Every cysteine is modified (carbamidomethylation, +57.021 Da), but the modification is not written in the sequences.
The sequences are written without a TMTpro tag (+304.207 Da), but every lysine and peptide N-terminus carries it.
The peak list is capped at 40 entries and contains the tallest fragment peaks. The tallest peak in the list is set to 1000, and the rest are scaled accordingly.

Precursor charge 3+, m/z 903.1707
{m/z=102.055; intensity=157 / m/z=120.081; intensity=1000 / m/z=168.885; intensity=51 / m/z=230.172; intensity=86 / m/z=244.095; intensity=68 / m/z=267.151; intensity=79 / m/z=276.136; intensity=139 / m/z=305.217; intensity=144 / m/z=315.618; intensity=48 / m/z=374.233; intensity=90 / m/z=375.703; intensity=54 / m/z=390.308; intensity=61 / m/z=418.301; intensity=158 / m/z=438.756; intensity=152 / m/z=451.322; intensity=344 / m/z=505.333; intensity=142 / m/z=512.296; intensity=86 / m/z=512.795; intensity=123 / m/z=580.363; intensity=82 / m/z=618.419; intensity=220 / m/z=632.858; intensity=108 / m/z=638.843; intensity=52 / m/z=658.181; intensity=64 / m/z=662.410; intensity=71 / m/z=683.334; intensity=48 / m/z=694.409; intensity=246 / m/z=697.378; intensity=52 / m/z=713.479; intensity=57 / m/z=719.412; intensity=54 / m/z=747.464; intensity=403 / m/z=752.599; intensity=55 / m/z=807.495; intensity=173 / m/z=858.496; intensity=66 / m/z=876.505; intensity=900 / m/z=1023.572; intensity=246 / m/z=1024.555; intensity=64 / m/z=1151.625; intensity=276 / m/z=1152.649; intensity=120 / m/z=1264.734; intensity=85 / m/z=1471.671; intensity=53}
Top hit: LSLEEFQLFFADGVLNEK 0.99
Modifications: only the fixed ones
Molecular formula: C114[13C]14H197N23[15N]4O36
Calculated mass: 2706.4766 Da
Explained intensity: 75%
Backbone bonds with an ion: 11 of 17
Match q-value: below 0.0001
Taxon: Mus musculus
Measured neutral mass: 2706.490 Da
Order not shown by the fragments: L8-V14
Matched peaks: 102.055 [imm(E)], 120.081 [imm(F)], 244.095 [internal-NE], 276.136 [internal-FQ], 305.217 [cleaved tag], 390.308 [a1], 418.301 [b1], 451.322 [y1], 505.333 [b2], 580.363 [y2], 618.419 [b3], 694.409 [y3], 747.464 [b4], 807.495 [y4], 858.496 [b5-18], 876.505 [b5], 1023.572 [b6], 1151.625 [b7]

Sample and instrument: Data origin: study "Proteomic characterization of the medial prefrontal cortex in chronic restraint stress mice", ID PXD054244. The sample analysed here came from Mus musculus. Conditions of this sample: material: medial prefrontal cortex. Digestion enzyme: trypsin. Spectrometer: Orbitrap Fusion Lumos.